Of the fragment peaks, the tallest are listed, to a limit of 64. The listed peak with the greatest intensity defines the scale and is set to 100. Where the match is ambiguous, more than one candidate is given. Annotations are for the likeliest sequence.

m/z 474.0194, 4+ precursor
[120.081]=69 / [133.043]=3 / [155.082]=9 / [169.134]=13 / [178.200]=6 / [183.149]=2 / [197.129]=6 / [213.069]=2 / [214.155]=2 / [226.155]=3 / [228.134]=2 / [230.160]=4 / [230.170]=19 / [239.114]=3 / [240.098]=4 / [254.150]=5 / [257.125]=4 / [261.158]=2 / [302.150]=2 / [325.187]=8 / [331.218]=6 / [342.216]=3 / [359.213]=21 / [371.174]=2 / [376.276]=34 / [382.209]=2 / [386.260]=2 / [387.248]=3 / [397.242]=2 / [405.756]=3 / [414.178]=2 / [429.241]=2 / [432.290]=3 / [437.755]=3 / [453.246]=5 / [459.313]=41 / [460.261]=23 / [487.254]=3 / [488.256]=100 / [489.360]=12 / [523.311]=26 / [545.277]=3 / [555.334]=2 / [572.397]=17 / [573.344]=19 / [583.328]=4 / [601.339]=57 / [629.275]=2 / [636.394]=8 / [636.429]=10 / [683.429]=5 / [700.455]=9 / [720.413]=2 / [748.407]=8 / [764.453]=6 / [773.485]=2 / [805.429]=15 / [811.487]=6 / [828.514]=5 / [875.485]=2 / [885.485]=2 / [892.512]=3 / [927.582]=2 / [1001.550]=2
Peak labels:
mz,ion
376.276,y1
523.311,y2
636.394,y3
764.453,y4
892.512,y5
359.213,b1
488.256,b2
601.339,b3
748.407,b4
805.429,b5
1001.550,b7
459.313,y2-CH4SO
572.397,y3-CH4SO
700.455,y4-CH4SO
828.514,y5-CH4SO
875.485,y5-NH3
927.582,y6-CH4SO
583.328,b3-H2O
331.218,a1
460.261,a2
573.344,a3
720.413,a4
155.082,int GP
169.134,int PV-CO
197.129,int PV
228.134,int VQ
254.150,int GPV
257.125,int QQ
261.158,int IF
302.150,int FGP
325.187,int PVQ
382.209,int GPVQ
453.246,int PVQQ
120.081,F immonium
230.170,whole tag
What it could be:
- [TMT6plex]-EEIFGPVQQIM[Oxidation]K[TMT6plex] (confidence 99%)
Modifications: a TMT 6/10/11-plex tag on the N-terminus, oxidation on M11 and a TMT 6/10/11-plex tag on K12
Theoretical neutral mass: 1892.0483 Da
Mass error: +0.1 ppm
Share of listed intensity explained: 85%
Measured neutral mass: 1892.048 Da
Residues whose order the peaks leave open: P6-V7

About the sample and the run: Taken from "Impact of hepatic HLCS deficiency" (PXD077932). The sample analysed here came from Mus musculus. The sample: run type: fraction series; material: liver; genotype: Hlcs floxed; time: 24 h fasted; tmt mix: eGFP-injected control and iCre-injected Hlcs liver knockout; fraction: 7. Proteins were subjected to digestion with trypsin. Mass spectrometer: Orbitrap Fusion Lumos. Fragmentation method: HCD.